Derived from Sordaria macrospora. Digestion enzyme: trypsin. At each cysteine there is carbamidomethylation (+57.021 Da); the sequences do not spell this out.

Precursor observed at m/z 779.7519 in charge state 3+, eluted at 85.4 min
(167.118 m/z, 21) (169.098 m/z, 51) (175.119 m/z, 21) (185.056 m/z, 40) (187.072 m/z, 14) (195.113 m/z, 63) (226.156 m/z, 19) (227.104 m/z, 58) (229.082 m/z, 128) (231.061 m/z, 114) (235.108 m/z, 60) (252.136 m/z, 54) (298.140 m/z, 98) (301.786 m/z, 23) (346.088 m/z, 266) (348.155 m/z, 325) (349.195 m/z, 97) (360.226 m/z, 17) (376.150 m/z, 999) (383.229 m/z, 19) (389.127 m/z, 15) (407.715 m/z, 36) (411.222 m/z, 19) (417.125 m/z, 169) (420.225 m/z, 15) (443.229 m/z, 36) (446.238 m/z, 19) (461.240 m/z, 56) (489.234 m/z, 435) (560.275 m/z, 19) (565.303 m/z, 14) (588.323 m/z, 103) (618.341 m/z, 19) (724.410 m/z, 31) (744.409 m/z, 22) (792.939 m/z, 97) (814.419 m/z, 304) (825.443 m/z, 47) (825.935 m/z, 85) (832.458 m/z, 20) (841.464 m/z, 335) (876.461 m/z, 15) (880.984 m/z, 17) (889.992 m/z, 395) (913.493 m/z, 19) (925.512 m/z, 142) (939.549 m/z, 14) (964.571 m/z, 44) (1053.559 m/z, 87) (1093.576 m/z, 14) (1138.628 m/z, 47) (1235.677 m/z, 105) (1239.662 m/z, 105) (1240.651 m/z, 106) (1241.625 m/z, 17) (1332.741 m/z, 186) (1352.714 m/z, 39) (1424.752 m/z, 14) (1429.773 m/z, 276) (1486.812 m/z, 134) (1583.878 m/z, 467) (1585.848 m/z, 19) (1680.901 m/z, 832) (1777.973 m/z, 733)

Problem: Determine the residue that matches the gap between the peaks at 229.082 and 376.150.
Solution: Gap of 147.068 observed, consistent with residue mass 147.068 for phenylalanine (F).

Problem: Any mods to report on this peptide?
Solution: Yes, report acetylation on the N-terminus.

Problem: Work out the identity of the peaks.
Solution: 167.118 -> int. PP-CO | 169.098 -> int. AP | 175.119 -> y1+ | 187.072 -> int. EG | 195.113 -> int. PP | 226.156 -> int. PK | 227.104 -> int. PE | 229.082 -> b2+ | 252.136 -> int. PPG | 348.155 -> a3+ | 376.150 -> b3+ | 407.715 -> y7++ | 446.238 -> int. PPPGP | 461.240 -> a4+ | 489.234 -> b4+ | 560.275 -> b5+ | 588.323 -> y5+ | 618.341 -> y11++ | 814.419 -> y7+ | 832.458 -> y16-NH3++ | 880.984 -> y17-NH3++ | 913.493 -> y8+ | 1138.628 -> y10+ | 1235.677 -> y11+ | 1332.741 -> y12+ | 1424.752 -> b14+ | 1429.773 -> y13+ | 1486.812 -> y14+ | 1583.878 -> y15+ | 1680.901 -> y16+ | 1777.973 -> y17+

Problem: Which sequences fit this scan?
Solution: (ac)-ADFIAPPPGPPPPKVPEGWVAR
Reliability: 99%
Probable co-eluting peptide: DDDAVATPEAIWDLTHNINVK/3 at m/z 779.72, with 231.061 -> b2+ | 346.088 -> b3+ | 360.226 -> y3+ | 417.125 -> b4+ | 724.410 -> y6+